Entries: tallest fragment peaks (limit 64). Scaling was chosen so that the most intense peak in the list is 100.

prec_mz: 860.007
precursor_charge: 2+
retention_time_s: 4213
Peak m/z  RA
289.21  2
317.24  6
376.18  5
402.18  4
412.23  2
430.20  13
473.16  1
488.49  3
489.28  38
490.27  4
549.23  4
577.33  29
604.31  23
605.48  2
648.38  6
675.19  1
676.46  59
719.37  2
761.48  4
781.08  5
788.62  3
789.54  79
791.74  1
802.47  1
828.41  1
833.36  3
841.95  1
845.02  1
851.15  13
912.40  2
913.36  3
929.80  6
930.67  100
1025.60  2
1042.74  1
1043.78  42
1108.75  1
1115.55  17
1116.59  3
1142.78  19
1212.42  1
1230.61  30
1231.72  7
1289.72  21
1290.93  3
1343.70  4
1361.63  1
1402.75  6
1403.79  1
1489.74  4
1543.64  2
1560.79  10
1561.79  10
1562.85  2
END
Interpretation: (tmt)-SIFVLPNDDLK(tmt)
ID confidence: very high
Calculated mass: 1718.0020 Da
Share of listed intensity explained: 90%
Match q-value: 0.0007
Protein: Nucleosome-remodeling factor subunit BPTF (BPTF, Q12830)
Residues: 1845-1855
Neutral mass: 1717.999 Da
Order taken from the database: none
Annotated peaks: 289.21: a1 | 317.24: b1 | 376.18: y1 | 402.18: a2 | 412.23: b2-H2O | 430.20: b2 | 489.28: y2 | 490.27: y2 M+1 | 549.23: a3 | 577.33: b3 | 604.31: y3 | 605.48: y3 M+1 | 648.38: a4 | 676.46: b4 | 719.37: y4 | 761.48: a5 | 789.54: b5 | 833.36: y5 | 851.15: parent-H2O++ | 913.36: y6-NH3 | 930.67: y6 | 1043.78: y7 | 1115.55: b8 | 1116.59: b8 M+1 | 1142.78: y8 | 1230.61: b9 | 1231.72: b9 M+1 | 1289.72: y9 | 1343.70: b10 | 1402.75: y10 | 1403.79: y10 M+1

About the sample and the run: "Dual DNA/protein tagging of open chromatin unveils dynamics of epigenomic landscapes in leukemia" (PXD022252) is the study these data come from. In terms of species, the sample is from Homo sapiens. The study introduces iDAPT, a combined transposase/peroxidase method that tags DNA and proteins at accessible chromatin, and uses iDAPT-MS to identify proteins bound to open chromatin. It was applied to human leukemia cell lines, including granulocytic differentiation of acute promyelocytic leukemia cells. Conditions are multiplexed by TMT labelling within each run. Sample details: material: nuclear lysate; extract: streptavidin enrichment of biotin-tagged chromatin proteins. The enzyme used for digestion was trypsin. Acquisition details: instrument LTQ Orbitrap, fragmentation CID. Fragments were measured at unit resolution, so match them within 0.5 m/z.